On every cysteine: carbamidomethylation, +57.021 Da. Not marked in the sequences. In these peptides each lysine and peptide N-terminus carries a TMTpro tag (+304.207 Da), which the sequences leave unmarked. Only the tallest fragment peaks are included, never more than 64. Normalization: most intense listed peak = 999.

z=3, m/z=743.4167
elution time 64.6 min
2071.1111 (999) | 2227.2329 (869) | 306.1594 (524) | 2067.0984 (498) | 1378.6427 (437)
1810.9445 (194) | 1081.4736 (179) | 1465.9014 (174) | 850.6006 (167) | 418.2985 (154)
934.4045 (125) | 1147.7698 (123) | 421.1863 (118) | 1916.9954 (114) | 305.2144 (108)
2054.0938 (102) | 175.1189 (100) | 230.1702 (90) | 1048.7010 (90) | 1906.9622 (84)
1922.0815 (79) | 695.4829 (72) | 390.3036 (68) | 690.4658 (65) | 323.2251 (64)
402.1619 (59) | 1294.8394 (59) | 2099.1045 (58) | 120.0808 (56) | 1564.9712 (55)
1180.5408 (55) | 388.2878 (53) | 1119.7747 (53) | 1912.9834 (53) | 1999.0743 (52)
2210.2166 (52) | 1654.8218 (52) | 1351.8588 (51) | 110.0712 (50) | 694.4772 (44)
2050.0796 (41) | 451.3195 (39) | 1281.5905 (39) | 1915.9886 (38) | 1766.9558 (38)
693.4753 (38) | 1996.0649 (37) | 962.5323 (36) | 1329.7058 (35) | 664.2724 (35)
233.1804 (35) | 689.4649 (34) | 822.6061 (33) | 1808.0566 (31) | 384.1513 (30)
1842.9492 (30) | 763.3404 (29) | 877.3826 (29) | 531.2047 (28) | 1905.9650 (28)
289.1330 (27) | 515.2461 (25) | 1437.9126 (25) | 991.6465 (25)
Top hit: IKPTVFGNVQDDMR
P(correct): 99%
Modifications: only the fixed ones | Theoretical neutral mass: 2227.2280 Da | Precursor mass error: +0.1 ppm | Share of listed intensity explained: 44% | Cleavages seen: 12 of 13 | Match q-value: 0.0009 | Protein match: Aldehyde dehydrogenase X, mitochondrial (Aldh1b1, Q66HF8) | Termini: one end was not made by the enzyme | Order taken from the database: Q10-D11
Marked peaks:
2071.1111 (999) [unassigned] | 2227.2329 (869) [unassigned] | 306.1594 (524) [y2] | 2067.0984 (498) [unassigned] | 1378.6427 (437) [y12]
1810.9445 (194) [y13] | 1081.4736 (179) [y9] | 1465.9014 (174) [b8] | 850.6006 (167) [b2] | 418.2985 (154) [b1]
934.4045 (125) [y8] | 1147.7698 (123) [b5] | 421.1863 (118) [y3] | 1916.9954 (114) [unassigned] | 305.2144 (108) [whole tag]
2054.0938 (102) [unassigned] | 175.1189 (100) [y1] | 230.1702 (90) [unassigned] | 1048.7010 (90) [b4] | 1906.9622 (84) [unassigned]
1922.0815 (79) [unassigned] | 695.4829 (72) [unassigned] | 390.3036 (68) [a1] | 690.4658 (65) [unassigned] | 323.2251 (64) [unassigned]
402.1619 (59) [unassigned] | 1294.8394 (59) [b6] | 2099.1045 (58) [unassigned] | 120.0808 (56) [imm(F)] | 1564.9712 (55) [b9]
1180.5408 (55) [y10] | 388.2878 (53) [unassigned] | 1119.7747 (53) [a5] | 1912.9834 (53) [unassigned] | 1999.0743 (52) [unassigned]
2210.2166 (52) [unassigned] | 1654.8218 (52) [unassigned] | 1351.8588 (51) [b7] | 110.0712 (50) [unassigned] | 694.4772 (44) [unassigned]
2050.0796 (41) [unassigned] | 451.3195 (39) [unassigned] | 1281.5905 (39) [y11] | 1915.9886 (38) [unassigned] | 1766.9558 (38) [unassigned]
693.4753 (38) [unassigned] | 1996.0649 (37) [unassigned] | 962.5323 (36) [unassigned] | 1329.7058 (35) [unassigned] | 664.2724 (35) [y5]
233.1804 (35) [unassigned] | 689.4649 (34) [unassigned] | 822.6061 (33) [a2] | 1808.0566 (31) [b11] | 384.1513 (30) [unassigned]
1842.9492 (30) [unassigned] | 763.3404 (29) [y6] | 877.3826 (29) [y7] | 531.2047 (28) [unassigned] | 1905.9650 (28) [unassigned]
289.1330 (27) [y2-NH3] | 515.2461 (25) [unassigned] | 1437.9126 (25) [a8] | 991.6465 (25) [unassigned]

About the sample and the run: Sampled organism(s): Rattus norvegicus. Digestion protease: trypsin. Instrument | Q Exactive HF.